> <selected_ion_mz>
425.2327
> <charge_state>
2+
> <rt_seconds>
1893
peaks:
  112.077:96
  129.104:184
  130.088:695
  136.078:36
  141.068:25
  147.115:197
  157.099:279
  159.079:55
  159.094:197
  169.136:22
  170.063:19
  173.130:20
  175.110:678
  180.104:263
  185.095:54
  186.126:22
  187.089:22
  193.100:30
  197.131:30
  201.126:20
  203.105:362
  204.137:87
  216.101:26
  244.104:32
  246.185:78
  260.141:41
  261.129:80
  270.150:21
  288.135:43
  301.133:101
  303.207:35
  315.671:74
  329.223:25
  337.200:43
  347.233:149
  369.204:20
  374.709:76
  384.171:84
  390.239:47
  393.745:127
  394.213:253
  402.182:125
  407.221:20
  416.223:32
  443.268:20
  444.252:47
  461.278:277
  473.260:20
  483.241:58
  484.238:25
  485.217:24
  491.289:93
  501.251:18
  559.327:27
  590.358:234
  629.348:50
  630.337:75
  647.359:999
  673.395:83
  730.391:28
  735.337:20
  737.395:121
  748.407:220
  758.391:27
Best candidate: TTWNTVK
P(correct): 99%
Runners-up: -
PTMs: none
Formula: C38H60N10O12
Calculated monoisotopic mass: 848.4392 Da
Share of listed intensity explained: 68%
Cleavages seen: 6 of 6
Order taken from the database: none
Matched peaks: 147.115 y1 | 246.185 y2 | 347.233 y3 | 461.278 y4 | 647.359 y5 | 748.407 y6 | 374.709 y6 2+ | 203.105 b2 | 129.104 y1-H2O | 130.088 y1-NH3 | 329.223 y3-H2O | 443.268 y4-H2O | 444.252 y4-NH3 | 629.348 y5-H2O | 630.337 y5-NH3 | 315.671 y5-NH3 2+ | 730.391 y6-H2O | 185.095 b2-H2O | 485.217 b4-H2O | 175.110 a2 | 416.223 precursor-H2O 2+ | 173.130 int. TV-CO | 201.126 int. TV | 216.101 int. NT | 260.141 int. TW-CO | 288.135 int. TW | 301.133 int. WN | 384.171 int. TWN-H2O | 402.182 int. TWN | 501.251 int. WNTV | 159.094 Imm-W
Probably mixed in: IM(+15.99)VTSVGK (2+, m/z 425.75): 204.137 y2 | 261.129 b2 | 303.207 y3 | 390.239 y4 | 491.289 y5 | 590.358 y6 | 737.395 y7

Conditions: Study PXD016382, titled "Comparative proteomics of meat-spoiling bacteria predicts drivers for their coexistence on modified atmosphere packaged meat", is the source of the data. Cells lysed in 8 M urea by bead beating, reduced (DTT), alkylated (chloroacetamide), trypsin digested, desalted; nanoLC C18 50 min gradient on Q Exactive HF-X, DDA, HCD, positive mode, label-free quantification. Conditions of this sample: material: bacterial cells; medium: meat simulation medium; time: exponential growth phase. The digestion used trypsin. Precursors were fragmented using HCD; instrument: Q Exactive HF-X.